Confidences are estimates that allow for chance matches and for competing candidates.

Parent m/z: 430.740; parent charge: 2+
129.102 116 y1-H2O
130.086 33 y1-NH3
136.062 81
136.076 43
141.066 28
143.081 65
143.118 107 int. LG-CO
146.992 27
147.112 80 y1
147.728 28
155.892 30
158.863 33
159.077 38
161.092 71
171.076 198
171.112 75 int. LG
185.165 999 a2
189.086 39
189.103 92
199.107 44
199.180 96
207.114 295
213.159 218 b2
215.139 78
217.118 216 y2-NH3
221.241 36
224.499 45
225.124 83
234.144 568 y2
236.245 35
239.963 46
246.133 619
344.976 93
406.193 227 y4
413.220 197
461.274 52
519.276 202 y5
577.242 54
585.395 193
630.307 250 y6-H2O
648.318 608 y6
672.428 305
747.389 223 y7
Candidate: IVELGDSK
ID confidence: high, 99%
Mods: none; Elemental formula: C37H65N9O14; Matched intensity: 56%; Backbone bonds with an ion: 6 of 7; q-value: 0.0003; Species: Candidatus Thiodictyon; Order not shown by the fragments: G5-D6

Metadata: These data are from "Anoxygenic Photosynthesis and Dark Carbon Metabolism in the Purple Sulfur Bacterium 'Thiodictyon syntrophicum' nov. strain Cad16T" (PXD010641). In terms of species, the sample is from Candidatus Thiodictyon syntrophicum str. Cad16. The sample: strain: Cad16T; genome: GCA_002813775.1; material: cells from in situ dialysis bag culture; medium: autotrophic Pfennig's medium II; setting: Lake Cadagno chemocline, in situ. Protease: trypsin. Instrument: Q Exactive (fragmentation by HCD).